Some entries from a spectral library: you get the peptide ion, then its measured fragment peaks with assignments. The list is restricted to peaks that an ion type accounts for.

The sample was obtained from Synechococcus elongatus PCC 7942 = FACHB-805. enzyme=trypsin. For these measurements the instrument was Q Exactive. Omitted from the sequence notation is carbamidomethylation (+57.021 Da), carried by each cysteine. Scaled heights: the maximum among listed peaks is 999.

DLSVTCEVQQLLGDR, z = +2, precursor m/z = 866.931
(133.043 57) "imm. C(cam)"
(158.092 72) "y1-NH3"
(159.113 217) "int SV-CO"
(175.119 606) "y1"
(187.108 145) "int SV"
(201.123 992) "a2"
(211.108 62) "b2-H2O"
(228.134 28) "int VQ"
(229.118 546) "b2"
(242.150 28) "int QL"
(257.124 53) "int QQ"
(262.085 155) "int TC"
(288.155 135) "a3"
(290.080 69) "int CE"
(290.146 52) "y2"
(298.140 999) "b3-H2O"
(316.150 342) "b3"
(330.140 54) "y3-NH3"
(347.167 523) "y3"
(389.148 79) "int CEV"
(391.128 134) "int TCE"
(397.208 184) "b4-H2O"
(460.251 383) "y4"
(490.197 86) "int VTCE"
(498.254 29) "b5-H2O"
(516.264 67) "b5"
(573.336 237) "y5"
(701.396 180) "y6"
(812.428 60) "y7-NH3"
(829.452 336) "y7"
(928.519 318) "y8"
(1057.563 268) "y9"
(1217.593 412) "y10"
(1301.614 60) "y11-NH3"
(1318.641 714) "y11"
(1417.718 95) "y12"
(1504.731 50) "y13"
(1505.731 70) "y13 isotope"
Certainty: near certain, 99%

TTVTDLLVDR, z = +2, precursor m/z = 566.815
(112.087 49) "imm. R-NH3"
(158.092 70) "y1-NH3"
(173.128 326) "int TV-CO"
(175.107 729) "a2"
(175.119 962) "y1"
(183.113 81) "int TV-H2O"
(185.092 906) "b2-H2O"
(185.165 145) "int LV-CO"
(199.180 48) "int LL-CO"
(201.123 232) "int TV"
(203.103 558) "b2"
(213.159 113) "int LV"
(217.082 79) "int TD"
(227.175 67) "int LL"
(229.118 68) "int DL"
(273.119 117) "y2-NH3"
(284.160 266) "b3-H2O"
(290.146 123) "y2"
(298.140 63) "int VTD-H2O"
(302.170 47) "b3"
(316.149 82) "int VTD"
(330.166 153) "int TDL"
(342.202 49) "int DLL"
(372.188 107) "y3-NH3"
(389.214 216) "y3"
(429.233 43) "int VTDL"
(443.250 87) "int TDLL"
(485.271 41) "y4-NH3"
(502.298 336) "y4"
(615.382 669) "y5"
(730.409 470) "y6"
(831.456 999) "y7"
(930.525 683) "y8"
Certainty: near certain, 99%